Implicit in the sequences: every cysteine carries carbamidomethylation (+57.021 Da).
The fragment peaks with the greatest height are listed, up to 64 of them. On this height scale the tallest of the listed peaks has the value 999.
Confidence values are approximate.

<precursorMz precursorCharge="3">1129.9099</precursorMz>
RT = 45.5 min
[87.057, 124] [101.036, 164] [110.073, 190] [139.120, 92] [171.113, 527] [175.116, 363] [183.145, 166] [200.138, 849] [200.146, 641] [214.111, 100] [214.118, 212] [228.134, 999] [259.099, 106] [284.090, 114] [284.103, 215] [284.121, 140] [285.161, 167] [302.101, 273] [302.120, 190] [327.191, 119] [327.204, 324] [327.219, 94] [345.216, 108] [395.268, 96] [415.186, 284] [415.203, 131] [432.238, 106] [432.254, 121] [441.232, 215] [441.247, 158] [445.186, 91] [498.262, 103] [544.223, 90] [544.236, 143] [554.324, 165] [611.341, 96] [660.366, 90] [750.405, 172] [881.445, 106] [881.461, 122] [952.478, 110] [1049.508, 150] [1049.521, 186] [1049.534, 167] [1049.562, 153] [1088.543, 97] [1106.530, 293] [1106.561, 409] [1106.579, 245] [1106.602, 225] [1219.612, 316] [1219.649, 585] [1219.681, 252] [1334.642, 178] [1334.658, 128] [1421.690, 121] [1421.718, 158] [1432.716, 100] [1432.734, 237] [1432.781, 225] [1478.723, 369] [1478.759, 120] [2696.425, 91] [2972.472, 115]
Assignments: none made
Sequence: none found

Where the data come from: Biological source: Streptomyces globisporus. Sample conditions: material: mycelium; setting: rhizosphere isolate of wild medicinal plants; medium: ISP-4 broth; time: 3 days growth; extract: intracellular proteins, tryptic digest. Protease: trypsin. Acquisition instrument: TripleTOF 5600.